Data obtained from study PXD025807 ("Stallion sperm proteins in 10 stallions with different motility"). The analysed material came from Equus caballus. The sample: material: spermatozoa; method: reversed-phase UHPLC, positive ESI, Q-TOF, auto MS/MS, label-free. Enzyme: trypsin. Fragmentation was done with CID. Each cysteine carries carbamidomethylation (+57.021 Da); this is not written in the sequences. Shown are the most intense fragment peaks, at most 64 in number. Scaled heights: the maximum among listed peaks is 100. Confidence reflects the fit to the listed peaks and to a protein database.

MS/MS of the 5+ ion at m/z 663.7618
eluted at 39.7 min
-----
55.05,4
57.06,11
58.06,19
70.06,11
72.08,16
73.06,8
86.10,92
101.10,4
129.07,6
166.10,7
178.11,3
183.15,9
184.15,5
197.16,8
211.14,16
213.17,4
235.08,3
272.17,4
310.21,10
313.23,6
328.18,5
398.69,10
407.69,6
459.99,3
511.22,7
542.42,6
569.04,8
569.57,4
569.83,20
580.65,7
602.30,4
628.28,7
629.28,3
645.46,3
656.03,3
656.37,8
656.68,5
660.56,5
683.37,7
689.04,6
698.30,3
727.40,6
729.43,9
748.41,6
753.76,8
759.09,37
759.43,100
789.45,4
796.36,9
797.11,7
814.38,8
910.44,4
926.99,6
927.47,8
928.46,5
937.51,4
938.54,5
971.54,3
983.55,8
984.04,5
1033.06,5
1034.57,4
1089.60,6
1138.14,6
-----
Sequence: NHYGGVVSLIPIVLDLMKEWIAHSEKLPR
Confidence in the match: 0.90
Not ruled out: none
Modified residues: none; Mass error: -8.5 ppm; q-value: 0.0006; Precursor neutral mass: 3313.773 Da; Order not shown by the fragments: N1-V6, V7-S8, L16-K18, E19-I21, A22-H23, S24-L27, P28-R29
Peaks accounted for: 86.10 (imm(L/I)), 759.09 (y19+++), 211.14 (int IP), 72.08 (imm(V)), 70.06 (imm(P)), 398.69 (b8-H2O++), 796.36 (b8-H2O), 729.43 (y6), 183.15 (int IP-CO), 814.38 (b8), 927.47 (b9), 628.28 (b6), 683.37 (y11++), 926.99 (y15++), 407.69 (b8++), 689.04 (y17+++), 1138.14 (y19++), 1089.60 (y18++), 1033.06 (y17++), 910.44 (b9-NH3), 789.45 (b15++), 272.17 (y2), 937.51 (y8), 656.03 (y16+++), 235.08 (b2-NH3)